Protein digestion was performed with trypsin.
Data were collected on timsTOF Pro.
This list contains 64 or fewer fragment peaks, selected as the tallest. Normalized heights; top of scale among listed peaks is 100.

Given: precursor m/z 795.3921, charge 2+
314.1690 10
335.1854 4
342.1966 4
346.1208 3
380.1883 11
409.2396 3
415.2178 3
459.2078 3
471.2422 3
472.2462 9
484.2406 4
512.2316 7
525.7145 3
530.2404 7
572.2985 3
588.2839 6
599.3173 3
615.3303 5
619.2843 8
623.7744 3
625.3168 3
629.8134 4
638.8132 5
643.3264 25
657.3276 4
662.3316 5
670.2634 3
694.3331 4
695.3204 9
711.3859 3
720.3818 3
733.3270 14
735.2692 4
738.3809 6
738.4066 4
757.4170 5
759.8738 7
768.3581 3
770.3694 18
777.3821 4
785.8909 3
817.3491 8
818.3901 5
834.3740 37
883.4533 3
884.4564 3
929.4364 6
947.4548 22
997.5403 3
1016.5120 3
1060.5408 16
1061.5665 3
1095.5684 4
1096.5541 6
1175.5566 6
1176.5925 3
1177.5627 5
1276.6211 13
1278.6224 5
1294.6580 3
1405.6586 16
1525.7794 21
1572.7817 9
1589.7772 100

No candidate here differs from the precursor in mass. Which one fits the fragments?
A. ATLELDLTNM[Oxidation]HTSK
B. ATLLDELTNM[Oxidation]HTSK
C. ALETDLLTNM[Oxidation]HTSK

Answer: C (ALETDLLTNM[Oxidation]HTSK).

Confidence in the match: 0.99
Fragment assignments: [(314.17, "b3"), (346.12, "internal ETD"), (415.22, "b4"), (459.21, "internal LETD"), (472.25, "y4"), (512.23, "b5-H2O"), (530.24, "b5"), (588.28, "y10 2+"), (615.33, "a6"), (619.28, "y5"), (625.32, "b6-H2O"), (629.81, "y11-H2O 2+"), (638.81, "y11 2+"), (643.33, "b6"), (694.33, "y12-H2O 2+"), (733.33, "y6"), (738.41, "b7-H2O"), (759.87, "y13 2+"), (817.35, "y7-NH3"), (834.37, "y7"), (883.45, "y8-CH4SO"), (929.44, "y8-H2O"), (947.45, "y8"), (1060.54, "y9"), (1175.56, "y10"), (1276.62, "y11"), (1405.66, "y12"), (1589.78, "prec")]